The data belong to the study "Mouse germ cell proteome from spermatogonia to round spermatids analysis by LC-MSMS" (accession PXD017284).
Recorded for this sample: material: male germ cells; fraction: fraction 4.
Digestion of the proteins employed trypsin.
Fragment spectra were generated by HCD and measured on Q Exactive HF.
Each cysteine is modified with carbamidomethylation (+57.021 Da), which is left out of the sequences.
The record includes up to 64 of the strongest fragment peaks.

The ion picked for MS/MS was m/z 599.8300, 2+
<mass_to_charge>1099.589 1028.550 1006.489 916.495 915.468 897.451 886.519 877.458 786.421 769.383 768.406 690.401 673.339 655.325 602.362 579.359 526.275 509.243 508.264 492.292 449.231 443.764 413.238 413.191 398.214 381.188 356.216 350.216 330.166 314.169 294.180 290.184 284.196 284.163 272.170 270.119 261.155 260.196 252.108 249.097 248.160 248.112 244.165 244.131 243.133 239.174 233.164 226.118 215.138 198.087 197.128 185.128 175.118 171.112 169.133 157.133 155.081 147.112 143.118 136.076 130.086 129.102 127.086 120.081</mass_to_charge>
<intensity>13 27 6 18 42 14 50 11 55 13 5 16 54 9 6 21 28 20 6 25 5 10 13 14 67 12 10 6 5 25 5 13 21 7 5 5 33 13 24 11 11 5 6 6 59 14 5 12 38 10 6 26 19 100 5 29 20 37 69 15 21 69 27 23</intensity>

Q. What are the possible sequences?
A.
  VALEIFQHNK (confidence 0.99)

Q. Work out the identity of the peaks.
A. b2 171.11 | a2 143.12 | y1-H2O 129.10 | y3 398.21 | int LE 243.13 | y6 786.42 | y5 673.34 | y7 915.47 | int LE-CO 215.14 | y1 147.11 | y2 261.16 | int AL-CO 157.13 | y4 526.28 | y8 1028.55 | int AL 185.13 | int ALE 314.17 | int HN 252.11 | imm(F) 120.08 | y1-NH3 130.09 | b3 284.20 | y4-NH3 509.24 | int FQH 413.19 | y7-H2O 897.45 | y9 1099.59 | b4 413.24 | y3-NH3 381.19 | int LEI 356.22 | y4-H2O 508.26 | y2-NH3 244.13 | y7-H2O++ 449.23

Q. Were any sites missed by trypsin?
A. No missed sites.

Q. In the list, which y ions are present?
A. y1, y2, y3, y4, y5, y6, y7, y8 and y9.